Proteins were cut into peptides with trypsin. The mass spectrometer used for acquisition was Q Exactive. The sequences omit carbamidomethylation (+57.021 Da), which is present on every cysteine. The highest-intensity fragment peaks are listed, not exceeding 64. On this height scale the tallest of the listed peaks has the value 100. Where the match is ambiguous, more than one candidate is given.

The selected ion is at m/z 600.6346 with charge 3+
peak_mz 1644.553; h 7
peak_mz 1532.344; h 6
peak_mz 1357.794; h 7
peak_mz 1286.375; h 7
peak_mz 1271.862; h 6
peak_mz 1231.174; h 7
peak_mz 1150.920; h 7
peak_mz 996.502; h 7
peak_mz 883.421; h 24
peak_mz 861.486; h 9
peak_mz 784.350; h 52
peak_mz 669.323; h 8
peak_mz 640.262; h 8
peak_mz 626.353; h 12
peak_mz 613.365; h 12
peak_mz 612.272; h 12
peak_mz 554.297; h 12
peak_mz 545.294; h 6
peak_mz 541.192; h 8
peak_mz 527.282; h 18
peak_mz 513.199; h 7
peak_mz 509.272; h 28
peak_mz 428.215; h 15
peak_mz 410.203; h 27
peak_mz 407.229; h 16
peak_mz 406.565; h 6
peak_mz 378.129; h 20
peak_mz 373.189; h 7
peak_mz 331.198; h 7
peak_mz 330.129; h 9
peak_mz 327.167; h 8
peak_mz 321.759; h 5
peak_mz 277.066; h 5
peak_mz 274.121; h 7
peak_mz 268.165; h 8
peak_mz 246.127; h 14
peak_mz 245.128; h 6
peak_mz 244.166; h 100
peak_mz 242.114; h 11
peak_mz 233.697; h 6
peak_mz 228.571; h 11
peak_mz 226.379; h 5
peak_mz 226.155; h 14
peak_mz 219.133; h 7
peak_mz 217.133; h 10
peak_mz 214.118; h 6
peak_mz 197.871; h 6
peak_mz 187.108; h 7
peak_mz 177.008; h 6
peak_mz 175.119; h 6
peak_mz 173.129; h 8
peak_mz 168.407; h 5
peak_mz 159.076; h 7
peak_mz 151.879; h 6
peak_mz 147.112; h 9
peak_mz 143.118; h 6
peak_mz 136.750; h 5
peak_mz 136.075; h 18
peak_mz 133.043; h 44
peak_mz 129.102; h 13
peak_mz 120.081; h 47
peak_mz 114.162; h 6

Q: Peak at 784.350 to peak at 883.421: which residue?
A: It works out to 99.071, which fits valine (V) (residue mass 99.068).

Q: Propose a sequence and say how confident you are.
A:
- TGTVSVVCLVN[Deamidated]DFYPK (confidence 0.99)

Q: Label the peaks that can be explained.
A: imm. F = 120.081, y1-H2O = 129.102, imm. C(cam) = 133.043, imm. Y = 136.075, y1 = 147.112, b2 = 159.076, int. VS = 187.108, y2-H2O = 226.155, b3-H2O = 242.114, y2 = 244.166, int. CL-CO = 246.127, int. CL = 274.121, int. VN[Deamidated]D = 330.129, int. VCL = 373.189, int. N[Deamidated]DF = 378.129, y3 = 407.229, b5-H2O = 428.215, b6-H2O = 527.282, int. N[Deamidated]DFY = 541.192, b6 = 545.294, y4 = 554.297, b7-H2O = 626.353, y5 = 669.323, y6 = 784.350, y7 = 883.421, y8 = 996.502

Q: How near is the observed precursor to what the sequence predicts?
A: The expected m/z is 600.6343, making the error +0.5 ppm.